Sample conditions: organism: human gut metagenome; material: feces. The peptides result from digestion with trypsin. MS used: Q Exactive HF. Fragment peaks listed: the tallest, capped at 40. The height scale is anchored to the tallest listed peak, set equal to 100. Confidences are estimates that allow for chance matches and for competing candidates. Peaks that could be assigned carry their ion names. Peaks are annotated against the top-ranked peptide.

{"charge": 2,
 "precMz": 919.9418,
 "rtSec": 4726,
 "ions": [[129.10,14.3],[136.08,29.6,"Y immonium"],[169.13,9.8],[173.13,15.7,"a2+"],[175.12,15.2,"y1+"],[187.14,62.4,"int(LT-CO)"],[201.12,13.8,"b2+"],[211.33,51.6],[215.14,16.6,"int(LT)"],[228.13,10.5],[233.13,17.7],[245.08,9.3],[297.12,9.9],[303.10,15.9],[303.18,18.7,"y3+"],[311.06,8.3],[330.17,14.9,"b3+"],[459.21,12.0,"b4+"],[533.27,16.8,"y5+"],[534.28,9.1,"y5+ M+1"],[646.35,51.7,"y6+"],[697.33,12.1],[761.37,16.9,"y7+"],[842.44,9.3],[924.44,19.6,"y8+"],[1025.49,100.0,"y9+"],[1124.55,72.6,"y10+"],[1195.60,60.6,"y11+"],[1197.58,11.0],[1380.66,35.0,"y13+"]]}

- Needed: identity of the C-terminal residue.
  Residue: arginine (R).

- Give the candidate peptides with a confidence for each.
  SLEEGQAVTYDLTEGAR
ID confidence: 0.99

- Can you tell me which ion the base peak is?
  Peak m/z 1025.49 -> y9+: the last 9 residues (TYDLTEGAR), charge 1+.